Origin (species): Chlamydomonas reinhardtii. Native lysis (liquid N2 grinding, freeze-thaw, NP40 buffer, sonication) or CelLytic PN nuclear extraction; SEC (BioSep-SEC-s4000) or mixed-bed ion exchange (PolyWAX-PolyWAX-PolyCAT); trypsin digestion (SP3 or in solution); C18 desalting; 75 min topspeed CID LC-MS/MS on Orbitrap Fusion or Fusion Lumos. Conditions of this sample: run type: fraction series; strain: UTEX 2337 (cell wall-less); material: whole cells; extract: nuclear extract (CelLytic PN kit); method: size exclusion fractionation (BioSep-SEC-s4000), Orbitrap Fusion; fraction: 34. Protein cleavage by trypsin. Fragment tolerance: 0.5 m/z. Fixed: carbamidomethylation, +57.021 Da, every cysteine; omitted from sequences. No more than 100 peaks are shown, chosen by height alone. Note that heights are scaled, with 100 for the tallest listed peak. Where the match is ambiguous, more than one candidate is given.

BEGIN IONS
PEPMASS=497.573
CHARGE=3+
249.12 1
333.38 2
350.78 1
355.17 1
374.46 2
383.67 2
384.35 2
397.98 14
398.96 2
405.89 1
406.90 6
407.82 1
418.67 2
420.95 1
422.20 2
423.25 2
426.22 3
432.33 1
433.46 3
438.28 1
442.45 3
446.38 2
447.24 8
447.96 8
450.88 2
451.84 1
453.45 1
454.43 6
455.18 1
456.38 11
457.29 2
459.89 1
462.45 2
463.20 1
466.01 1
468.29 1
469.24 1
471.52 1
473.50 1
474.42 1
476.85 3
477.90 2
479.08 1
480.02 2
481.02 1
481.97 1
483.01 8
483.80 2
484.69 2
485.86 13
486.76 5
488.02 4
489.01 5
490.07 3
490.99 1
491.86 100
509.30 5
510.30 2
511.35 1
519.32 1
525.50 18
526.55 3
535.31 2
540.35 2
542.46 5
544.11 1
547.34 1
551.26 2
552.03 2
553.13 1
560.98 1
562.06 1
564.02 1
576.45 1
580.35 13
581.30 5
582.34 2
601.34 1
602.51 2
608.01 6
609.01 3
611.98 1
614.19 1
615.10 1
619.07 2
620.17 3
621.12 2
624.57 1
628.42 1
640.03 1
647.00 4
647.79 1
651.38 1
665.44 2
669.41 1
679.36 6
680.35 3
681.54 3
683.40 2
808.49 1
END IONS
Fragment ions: [(397.98, "b6-H2O^2"), (406.90, "b6^2"), (447.24, "b7-H2O^2"), (456.38, "b7^2"), (509.30, "y4"), (510.30, "y4 13C"), (580.35, "y5"), (581.30, "y5 13C"), (608.01, "y10^2"), (679.36, "y6"), (680.35, "y6 13C"), (681.54, "y11^2")]
Top hit: EFIRHEVASCSR (prob. 99%)
Molecular formula: C62H99N21O20S | Calculated mass: 1489.7096 Da | Explained intensity: 21% | Bond coverage: 5 of 11 | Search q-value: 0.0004 | Protein match: Uncharacterized protein (CHLRE_07g346950v5, A0A2K3DL28) | Location: 21-32 | Species: Chlamydomonas reinhardtii | Measured neutral mass: 1489.697 Da